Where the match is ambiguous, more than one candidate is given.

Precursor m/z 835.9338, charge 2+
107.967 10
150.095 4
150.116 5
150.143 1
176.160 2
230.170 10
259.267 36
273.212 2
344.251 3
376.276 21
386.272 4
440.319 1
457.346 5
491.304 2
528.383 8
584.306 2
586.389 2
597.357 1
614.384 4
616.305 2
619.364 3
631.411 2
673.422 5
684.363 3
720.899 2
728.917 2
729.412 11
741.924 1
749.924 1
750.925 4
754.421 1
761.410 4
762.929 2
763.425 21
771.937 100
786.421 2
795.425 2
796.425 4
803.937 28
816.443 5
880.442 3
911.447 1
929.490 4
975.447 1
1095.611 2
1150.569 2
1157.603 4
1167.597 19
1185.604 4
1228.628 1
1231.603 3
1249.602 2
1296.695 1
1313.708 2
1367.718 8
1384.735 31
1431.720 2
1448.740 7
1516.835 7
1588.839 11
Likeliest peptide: (+229.16)-RVESM(+15.99)GM(+15.99)QDK(+229.16)
Estimated confidence: fairly high
Precursor error: -0.2 ppm
Intensity explained: 18%
Backbone bonds with an ion: 5 of 9
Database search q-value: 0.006
From protein: Transcription termination/antitermination protein NusG (nusG, Q06795)
Organism: Bacillus subtilis
Observed mass: 1669.853 Da
Explained peaks:
- 376.276: y(1)
- 491.304: y(2)
- 619.364: y(3)
- 386.272: b(1)
- 614.384: b(3)
- 597.357: b(3)-NH3
- 1231.603: b(9)-CH4SO
- 457.346: a(2)
- 586.389: a(3)
- 803.937: p-CH4SO++
- 230.170: cleaved tag

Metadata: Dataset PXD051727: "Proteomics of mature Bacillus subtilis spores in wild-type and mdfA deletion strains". The sample was taken from Bacillus subtilis PY79. Enzymatic digestion was performed using trypsin. Spectrometer: Orbitrap Fusion.